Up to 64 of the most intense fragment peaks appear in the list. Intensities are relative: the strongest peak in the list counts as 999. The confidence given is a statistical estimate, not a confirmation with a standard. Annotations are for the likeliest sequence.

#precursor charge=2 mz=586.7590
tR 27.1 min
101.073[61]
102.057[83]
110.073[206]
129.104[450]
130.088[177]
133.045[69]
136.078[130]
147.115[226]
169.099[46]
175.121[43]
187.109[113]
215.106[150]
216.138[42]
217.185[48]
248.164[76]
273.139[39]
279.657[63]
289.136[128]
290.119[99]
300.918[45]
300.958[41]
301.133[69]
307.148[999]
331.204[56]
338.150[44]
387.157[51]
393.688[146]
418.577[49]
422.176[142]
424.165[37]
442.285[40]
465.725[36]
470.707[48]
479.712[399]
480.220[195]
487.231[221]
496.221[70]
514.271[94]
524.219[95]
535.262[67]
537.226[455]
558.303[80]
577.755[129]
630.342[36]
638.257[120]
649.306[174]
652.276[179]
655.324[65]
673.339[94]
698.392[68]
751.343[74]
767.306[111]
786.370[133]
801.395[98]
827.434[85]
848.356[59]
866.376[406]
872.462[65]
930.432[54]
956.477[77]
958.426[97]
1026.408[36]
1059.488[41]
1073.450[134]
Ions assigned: y2 = 307.148; y9++ = 537.226; y1-H2O = 129.104; b8 = 866.376; y8++ = 479.712; y1 = 147.115; imm(H) = 110.073; y1-NH3 = 130.088; y5 = 649.306; b2 = 215.106; y6++ = 393.688; y3 = 422.176; y9 = 1073.450; y6 = 786.370; parent-H2O++ = 577.755; y2-H2O = 289.136; b6 = 638.257; a2 = 187.109; y2-NH3 = 290.119; y8 = 958.426; b5 = 524.219; b7 = 751.343; a5 = 496.221; imm(C(cam)) = 133.045; y4 = 535.262; b4 = 387.157; y8-H2O++ = 470.707; internal-GDHN = 424.165; b9 = 1026.408
Best hit: VDGDHNIDC[+57.0215]K [very strong, 99%]
Molecular formula: C46H73N15O19S; Monoisotopic mass: 1171.4928 Da; Precursor mass error: +9.1 ppm; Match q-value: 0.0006; Protein: Alkylphosphonate utilization protein (CKN69_03315, A0A2R7ZRJ2); Taxon: Carnobacterium divergens; Termini: one end was not made by the enzyme; Stretches of unproven order: G3-D4

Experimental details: Sample details: material: bacterial cells; medium: meat simulation medium; time: exponential growth phase. The digestion used trypsin. Peptides were fragmented with HCD and the spectra were recorded on Q Exactive HF-X.